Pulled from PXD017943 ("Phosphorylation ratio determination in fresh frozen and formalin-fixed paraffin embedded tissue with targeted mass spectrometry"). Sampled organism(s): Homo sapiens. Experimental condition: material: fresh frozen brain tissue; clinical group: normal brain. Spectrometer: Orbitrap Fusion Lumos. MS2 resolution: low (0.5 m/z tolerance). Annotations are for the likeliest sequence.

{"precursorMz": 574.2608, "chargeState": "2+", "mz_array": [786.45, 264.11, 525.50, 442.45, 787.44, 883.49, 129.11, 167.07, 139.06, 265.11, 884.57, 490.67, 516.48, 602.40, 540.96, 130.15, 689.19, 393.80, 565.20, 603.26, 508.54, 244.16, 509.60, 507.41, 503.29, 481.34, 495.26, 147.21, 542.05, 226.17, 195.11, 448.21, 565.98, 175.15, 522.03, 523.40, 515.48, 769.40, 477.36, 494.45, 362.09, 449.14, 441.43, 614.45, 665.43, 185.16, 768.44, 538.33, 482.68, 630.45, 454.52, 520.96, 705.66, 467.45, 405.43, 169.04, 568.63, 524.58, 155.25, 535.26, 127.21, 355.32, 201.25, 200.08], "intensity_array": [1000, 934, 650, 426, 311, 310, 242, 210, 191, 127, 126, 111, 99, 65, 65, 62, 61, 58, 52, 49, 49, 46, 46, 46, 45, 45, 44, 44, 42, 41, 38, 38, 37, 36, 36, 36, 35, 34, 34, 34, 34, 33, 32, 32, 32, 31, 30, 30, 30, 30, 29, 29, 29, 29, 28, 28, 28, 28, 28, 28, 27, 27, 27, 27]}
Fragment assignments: 167.07 [b2-H3PO4] | 175.15 [y1] | 264.11 [b3-H3PO4] | 265.11 [b2] | 362.09 [b3] | 442.45 [y8++] | 448.21 [b5-H3PO4] | 490.67 [y9++] | 525.50 [precursor-H3PO4++] | 602.40 [y5] | 768.44 [y7-H2O] | 769.40 [y7-NH3] | 786.45 [y7] | 787.44 [y7 isotope] | 883.49 [y8] | 884.57 [y8 isotope]
Peptide call: S[Phospho]PPPSPTTQR
Confidence: very likely
Elemental formula: C45H75N14O19P
Matched intensity: 67%
Measured neutral mass: 1146.507 Da